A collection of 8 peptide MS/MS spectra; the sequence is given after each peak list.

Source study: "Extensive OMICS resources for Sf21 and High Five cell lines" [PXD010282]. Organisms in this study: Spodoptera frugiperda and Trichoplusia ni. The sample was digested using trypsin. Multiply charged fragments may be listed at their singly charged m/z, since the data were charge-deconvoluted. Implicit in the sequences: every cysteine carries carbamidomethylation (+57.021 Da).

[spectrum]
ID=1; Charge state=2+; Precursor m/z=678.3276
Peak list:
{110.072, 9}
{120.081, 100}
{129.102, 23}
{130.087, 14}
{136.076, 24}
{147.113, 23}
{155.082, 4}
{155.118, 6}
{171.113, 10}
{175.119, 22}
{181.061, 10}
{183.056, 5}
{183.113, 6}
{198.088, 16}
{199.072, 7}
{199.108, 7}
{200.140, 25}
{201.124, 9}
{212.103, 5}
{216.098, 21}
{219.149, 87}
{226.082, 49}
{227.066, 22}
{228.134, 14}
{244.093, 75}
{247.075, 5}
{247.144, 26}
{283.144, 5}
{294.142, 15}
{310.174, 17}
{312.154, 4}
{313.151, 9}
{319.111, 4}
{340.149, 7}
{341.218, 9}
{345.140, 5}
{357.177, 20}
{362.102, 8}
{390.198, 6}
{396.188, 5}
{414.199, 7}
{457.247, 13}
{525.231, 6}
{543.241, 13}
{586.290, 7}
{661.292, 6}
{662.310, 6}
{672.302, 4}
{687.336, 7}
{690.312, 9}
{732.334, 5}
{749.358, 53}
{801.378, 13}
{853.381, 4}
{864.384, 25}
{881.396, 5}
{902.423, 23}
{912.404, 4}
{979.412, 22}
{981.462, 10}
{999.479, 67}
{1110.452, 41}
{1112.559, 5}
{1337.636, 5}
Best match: QDIPTNTEFYK, 99%
Chemical formula: C61H90N14O21
Calculated mass: 1354.6405 Da
Peaks accounted for:
* 120.081 = imm F
* 129.102 = y1-H2O+
* 130.087 = y1-NH3+
* 136.076 = imm Y
* 147.113 = y1+
* 171.113 = int(PT-CO)
* 199.108 = int(PT)
* 216.098 = a2+
* 226.082 = b2-H2O+
* 227.066 = b2-NH3+
* 244.093 = b2+
* 310.174 = y2+
* 313.151 = int(PTN)
* 340.149 = b3-NH3+
* 345.140 = int(NTE)
* 357.177 = b3+
* 414.199 = int(PTNT)
* 457.247 = y3+
* 543.241 = int(PTNTE)
* 586.290 = y4+
* 687.336 = y5+
* 690.312 = int(PTNTEF)
* 801.378 = y6+
* 881.396 = b8-H2O+
* 902.423 = y7+
* 981.462 = y8-H2O+
* 999.479 = y8+
* 1112.559 = y9+

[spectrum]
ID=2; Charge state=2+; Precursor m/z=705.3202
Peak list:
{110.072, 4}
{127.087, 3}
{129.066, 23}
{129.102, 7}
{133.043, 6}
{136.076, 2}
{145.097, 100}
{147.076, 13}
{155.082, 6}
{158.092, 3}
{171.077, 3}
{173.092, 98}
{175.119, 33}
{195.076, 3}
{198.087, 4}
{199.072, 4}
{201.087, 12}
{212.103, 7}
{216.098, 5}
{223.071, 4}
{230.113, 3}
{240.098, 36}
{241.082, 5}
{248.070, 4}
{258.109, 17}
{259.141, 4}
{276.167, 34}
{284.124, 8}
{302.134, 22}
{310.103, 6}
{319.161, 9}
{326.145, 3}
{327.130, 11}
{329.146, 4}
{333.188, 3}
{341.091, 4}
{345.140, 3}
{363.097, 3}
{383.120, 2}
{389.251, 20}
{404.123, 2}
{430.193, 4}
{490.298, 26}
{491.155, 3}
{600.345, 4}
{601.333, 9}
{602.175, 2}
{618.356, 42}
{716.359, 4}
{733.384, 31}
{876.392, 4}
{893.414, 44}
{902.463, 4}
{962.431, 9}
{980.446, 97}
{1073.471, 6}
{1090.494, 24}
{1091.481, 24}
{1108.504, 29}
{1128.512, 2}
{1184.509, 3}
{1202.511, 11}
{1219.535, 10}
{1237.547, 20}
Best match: TAEQSCDQTLTR, 99%
Chemical formula: C54H92N18O24S
Calculated mass: 1408.6253 Da
Peaks accounted for:
* 133.043 = imm C(cam)
* 145.097 = a2+
* 155.082 = b2-H2O+
* 158.092 = y1-NH3+
* 173.092 = b2+
* 175.119 = y1+
* 198.087 = int(QS-H2O)
* 201.087 = int(AE)
* 212.103 = int(QT-H2O)
* 216.098 = int(QS)
* 230.113 = int(QT)
* 240.098 = int(EQ-H2O)
* 248.070 = int(SC)
* 258.109 = int(EQ)
* 259.141 = y2-NH3+
* 276.167 = y2+
* 284.124 = b3-H2O+
* 302.134 = b3+
* 327.130 = int(EQS-H2O)
* 329.146 = int(AEQ)
* 345.140 = int(EQS)
* 363.097 = int(SCD)
* 389.251 = y3+
* 404.123 = int(CDQ)
* 430.193 = b4+
* 490.298 = y4+
* 491.155 = int(QSCD)
* 600.345 = y5-H2O+
* 601.333 = y5-NH3+
* 618.356 = y5+
* 716.359 = y6-NH3+
* 733.384 = y6+
* 876.392 = y7-NH3+
* 893.414 = y7+
* 962.431 = y8-H2O+
* 980.446 = y8+
* 1090.494 = y9-H2O+
* 1091.481 = y9-NH3+
* 1108.504 = y9+
* 1219.535 = y10-H2O+
* 1237.547 = y10+

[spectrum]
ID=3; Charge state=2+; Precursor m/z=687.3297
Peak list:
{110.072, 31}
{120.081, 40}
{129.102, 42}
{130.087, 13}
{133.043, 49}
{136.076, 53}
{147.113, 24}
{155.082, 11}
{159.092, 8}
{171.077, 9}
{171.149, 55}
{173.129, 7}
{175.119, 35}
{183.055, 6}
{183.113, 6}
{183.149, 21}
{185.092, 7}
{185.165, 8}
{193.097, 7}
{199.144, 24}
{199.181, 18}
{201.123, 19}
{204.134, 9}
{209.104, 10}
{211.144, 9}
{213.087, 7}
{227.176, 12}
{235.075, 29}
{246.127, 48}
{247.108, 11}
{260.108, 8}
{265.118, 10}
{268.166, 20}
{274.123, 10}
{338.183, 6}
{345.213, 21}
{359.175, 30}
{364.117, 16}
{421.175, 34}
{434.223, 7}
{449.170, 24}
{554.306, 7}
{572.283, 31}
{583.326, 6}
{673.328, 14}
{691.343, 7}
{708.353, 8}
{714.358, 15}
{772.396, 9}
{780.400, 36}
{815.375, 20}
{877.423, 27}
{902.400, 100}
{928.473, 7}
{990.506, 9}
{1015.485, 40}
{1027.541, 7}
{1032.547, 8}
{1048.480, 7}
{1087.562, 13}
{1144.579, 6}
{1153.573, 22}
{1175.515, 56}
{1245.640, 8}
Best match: VVCISQDSFYR, 99%
Chemical formula: C60H92N16O19S
Calculated mass: 1372.6445 Da
Peaks accounted for:
* 120.081 = imm F
* 133.043 = imm C(cam)
* 136.076 = imm Y
* 171.149 = a2+
* 175.119 = y1+
* 199.144 = b2+
* 338.183 = y2+
* 359.175 = b3+
* 572.283 = y4+
* 815.375 = y6+
* 902.400 = y7+
* 1015.485 = y8+
* 1175.515 = y9+

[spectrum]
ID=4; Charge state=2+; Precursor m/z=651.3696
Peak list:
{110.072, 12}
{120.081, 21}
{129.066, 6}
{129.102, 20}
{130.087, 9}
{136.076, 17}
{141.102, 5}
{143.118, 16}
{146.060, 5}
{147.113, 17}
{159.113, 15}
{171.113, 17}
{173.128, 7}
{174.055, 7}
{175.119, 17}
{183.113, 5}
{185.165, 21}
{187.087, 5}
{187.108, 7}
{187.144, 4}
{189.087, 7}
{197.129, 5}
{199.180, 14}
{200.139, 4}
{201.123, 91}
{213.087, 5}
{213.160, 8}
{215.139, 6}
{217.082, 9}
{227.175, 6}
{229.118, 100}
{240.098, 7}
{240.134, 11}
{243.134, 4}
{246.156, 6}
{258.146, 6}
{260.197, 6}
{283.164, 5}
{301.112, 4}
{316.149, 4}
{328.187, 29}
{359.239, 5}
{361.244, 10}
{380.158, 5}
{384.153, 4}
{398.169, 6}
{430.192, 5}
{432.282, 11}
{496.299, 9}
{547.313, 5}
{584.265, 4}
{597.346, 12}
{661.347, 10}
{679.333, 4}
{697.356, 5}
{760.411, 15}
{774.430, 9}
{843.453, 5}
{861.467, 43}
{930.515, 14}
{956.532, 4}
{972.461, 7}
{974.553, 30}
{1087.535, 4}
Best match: DLVISLNDATLK, 99%
Chemical formula: C57H100N14O20
Calculated mass: 1300.7238 Da
Peaks accounted for:
* 129.102 = y1-H2O+
* 130.087 = y1-NH3+
* 147.113 = y1+
* 185.165 = int(LV-CO)
* 187.144 = int(TL-CO)
* 197.129 = int(TL-H2O)
* 201.123 = a2+
* 213.160 = int(LV)
* 215.139 = int(TL)
* 229.118 = b2+
* 260.197 = y2+
* 301.112 = int(NDA)
* 328.187 = b3+
* 361.244 = y3+
* 430.192 = int(SLND)
* 432.282 = y4+
* 547.313 = y5+
* 661.347 = y6+
* 774.430 = y7+
* 843.453 = y8-H2O+
* 861.467 = y8+
* 956.532 = y9-H2O+
* 974.553 = y9+

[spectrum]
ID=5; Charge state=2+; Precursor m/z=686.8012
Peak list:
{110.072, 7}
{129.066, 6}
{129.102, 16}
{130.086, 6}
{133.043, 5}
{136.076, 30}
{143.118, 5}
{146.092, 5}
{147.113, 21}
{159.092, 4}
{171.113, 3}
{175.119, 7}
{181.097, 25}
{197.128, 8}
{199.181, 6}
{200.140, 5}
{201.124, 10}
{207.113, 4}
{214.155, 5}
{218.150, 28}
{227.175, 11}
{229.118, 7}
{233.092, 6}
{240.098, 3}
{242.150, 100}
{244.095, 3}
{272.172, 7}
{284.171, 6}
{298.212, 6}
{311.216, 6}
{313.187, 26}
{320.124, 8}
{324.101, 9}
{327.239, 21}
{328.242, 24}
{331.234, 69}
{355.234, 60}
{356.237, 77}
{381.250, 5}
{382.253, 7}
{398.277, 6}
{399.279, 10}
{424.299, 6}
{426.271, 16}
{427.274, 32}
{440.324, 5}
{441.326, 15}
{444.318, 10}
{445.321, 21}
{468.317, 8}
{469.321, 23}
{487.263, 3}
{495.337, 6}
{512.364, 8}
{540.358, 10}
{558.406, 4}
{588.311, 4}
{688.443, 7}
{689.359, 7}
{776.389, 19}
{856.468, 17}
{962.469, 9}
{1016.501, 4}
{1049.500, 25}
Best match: YCSWSTTSQPR, 90%
Chemical formula: C58H85N17O20S
Calculated mass: 1371.5877 Da
Peaks accounted for:
* 133.043 = imm C(cam)
* 136.076 = imm Y
* 159.092 = imm W
* 175.119 = y1+
* 272.172 = y2+
* 324.101 = b2+
* 487.263 = y4+
* 588.311 = y5+
* 689.359 = y6+
* 776.389 = y7+
* 962.469 = y8+
* 1049.500 = y9+

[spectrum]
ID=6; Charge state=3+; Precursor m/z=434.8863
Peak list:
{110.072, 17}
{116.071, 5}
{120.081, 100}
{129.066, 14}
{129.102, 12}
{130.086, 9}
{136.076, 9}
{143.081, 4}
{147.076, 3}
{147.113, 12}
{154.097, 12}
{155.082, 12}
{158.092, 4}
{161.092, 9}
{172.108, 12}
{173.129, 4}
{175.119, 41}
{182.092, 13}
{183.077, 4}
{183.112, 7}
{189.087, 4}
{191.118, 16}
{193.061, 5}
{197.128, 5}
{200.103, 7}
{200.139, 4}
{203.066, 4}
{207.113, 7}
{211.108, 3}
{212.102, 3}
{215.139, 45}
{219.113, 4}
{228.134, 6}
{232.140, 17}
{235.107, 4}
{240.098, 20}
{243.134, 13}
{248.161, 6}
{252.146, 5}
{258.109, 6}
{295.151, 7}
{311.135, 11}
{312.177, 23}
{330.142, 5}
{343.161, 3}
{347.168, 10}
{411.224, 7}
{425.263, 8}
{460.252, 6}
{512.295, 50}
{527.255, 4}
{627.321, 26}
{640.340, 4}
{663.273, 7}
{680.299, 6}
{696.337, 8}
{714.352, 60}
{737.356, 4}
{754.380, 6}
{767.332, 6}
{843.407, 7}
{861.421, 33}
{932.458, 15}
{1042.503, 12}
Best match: LEQAFSDSLHR, 99%
Chemical formula: C56H87N17O19
Calculated mass: 1301.6364 Da
Peaks accounted for:
* 110.072 = imm H
* 120.081 = imm F
* 158.092 = y1-NH3+
* 172.108 = int(QA-CO)
* 175.119 = y1+
* 191.118 = int(AF-CO)
* 200.103 = int(QA)
* 203.066 = int(SD)
* 207.113 = int(FS-CO)
* 215.139 = a2+
* 219.113 = int(AF)
* 235.107 = int(FS)
* 240.098 = int(EQ-H2O)
* 243.134 = b2+
* 258.109 = int(EQ)
* 295.151 = y2-NH3+
* 312.177 = y2+
* 347.168 = int(QAF)
* 425.263 = y3+
* 512.295 = y4+
* 627.321 = y5+
* 696.337 = y6-H2O+
* 714.352 = y6+
* 843.407 = y7-H2O+
* 861.421 = y7+
* 932.458 = y8+
* 1042.503 = y9-H2O+

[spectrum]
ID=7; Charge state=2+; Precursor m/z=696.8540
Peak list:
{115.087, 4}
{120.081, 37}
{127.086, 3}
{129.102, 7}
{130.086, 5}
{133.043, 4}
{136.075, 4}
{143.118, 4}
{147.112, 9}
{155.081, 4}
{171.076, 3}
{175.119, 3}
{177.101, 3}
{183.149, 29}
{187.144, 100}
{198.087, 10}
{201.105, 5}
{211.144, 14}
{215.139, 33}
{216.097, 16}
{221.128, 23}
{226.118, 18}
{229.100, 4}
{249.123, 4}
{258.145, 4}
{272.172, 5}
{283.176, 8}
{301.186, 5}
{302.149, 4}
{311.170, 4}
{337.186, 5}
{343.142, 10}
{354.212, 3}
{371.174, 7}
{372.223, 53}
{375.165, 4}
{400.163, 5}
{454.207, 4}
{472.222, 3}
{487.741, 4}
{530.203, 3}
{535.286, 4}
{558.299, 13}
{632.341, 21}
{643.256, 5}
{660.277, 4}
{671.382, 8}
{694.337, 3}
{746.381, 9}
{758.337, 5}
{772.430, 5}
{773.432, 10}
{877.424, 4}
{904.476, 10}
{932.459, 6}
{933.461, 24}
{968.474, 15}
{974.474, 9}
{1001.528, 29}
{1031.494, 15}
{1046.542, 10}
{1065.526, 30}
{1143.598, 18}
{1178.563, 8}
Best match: TLFGPMNPYPQK, 99%
Chemical formula: C65H97N15O17S
Calculated mass: 1391.6908 Da
Peaks accounted for:
* 120.081 = imm F
* 127.086 = int(GP-CO)
* 129.102 = y1-H2O+
* 130.086 = y1-NH3+
* 136.075 = imm Y
* 147.112 = y1+
* 155.081 = int(GP)
* 187.144 = a2+
* 201.105 = int(PM-CO)
* 215.139 = b2+
* 226.118 = int(PQ)
* 229.100 = int(PM)
* 258.145 = y2-NH3+
* 302.149 = int(FGP)
* 343.142 = int(PMN)
* 354.212 = y3-H2O+
* 372.223 = y3+
* 375.165 = int(NPY)
* 400.163 = int(GPMN)
* 487.741 = y8++
* 535.286 = y4+
* 632.341 = y5+
* 746.381 = y6+
* 877.424 = y7+
* 974.474 = y8+
* 1031.494 = y9+
* 1178.563 = y10+

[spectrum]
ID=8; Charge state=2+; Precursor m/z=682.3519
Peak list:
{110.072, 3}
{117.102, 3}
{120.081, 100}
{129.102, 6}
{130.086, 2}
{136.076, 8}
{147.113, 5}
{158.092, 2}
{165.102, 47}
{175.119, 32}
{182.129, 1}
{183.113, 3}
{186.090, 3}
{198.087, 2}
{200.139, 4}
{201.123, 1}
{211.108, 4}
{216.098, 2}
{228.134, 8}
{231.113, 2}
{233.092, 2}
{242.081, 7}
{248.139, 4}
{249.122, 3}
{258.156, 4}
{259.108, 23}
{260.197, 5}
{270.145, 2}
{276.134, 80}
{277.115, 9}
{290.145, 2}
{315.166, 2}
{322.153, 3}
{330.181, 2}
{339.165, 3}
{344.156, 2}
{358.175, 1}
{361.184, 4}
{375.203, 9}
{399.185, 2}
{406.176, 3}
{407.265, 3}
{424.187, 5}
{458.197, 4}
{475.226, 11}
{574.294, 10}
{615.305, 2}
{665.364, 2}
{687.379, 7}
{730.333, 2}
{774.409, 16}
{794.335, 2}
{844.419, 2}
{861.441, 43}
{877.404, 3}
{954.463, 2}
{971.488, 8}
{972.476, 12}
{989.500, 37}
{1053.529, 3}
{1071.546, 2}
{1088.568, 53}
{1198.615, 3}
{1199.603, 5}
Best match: FQVQSSLVNADR, 99%
Chemical formula: C58H94N18O20
Calculated mass: 1362.6892 Da
Peaks accounted for:
* 120.081 = imm F
* 158.092 = y1-NH3+
* 175.119 = y1+
* 183.113 = int(SL-H2O)
* 198.087 = int(QS-H2O)
* 200.139 = int(QV-CO)
* 201.123 = int(SL)
* 216.098 = int(QS)
* 228.134 = int(QV)
* 248.139 = a2+
* 259.108 = b2-NH3+
* 276.134 = b2+
* 290.145 = y2+
* 315.166 = int(VQS)
* 344.156 = y3-NH3+
* 358.175 = b3-NH3+
* 361.184 = y3+
* 375.203 = b3+
* 458.197 = y4-NH3+
* 475.226 = y4+
* 574.294 = y5+
* 687.379 = y6+
* 774.409 = y7+
* 844.419 = y8-NH3+
* 861.441 = y8+
* 971.488 = y9-H2O+
* 972.476 = y9-NH3+
* 989.500 = y9+
* 1071.546 = y10-NH3+
* 1088.568 = y10+
* 1198.615 = y11-H2O+
* 1199.603 = y11-NH3+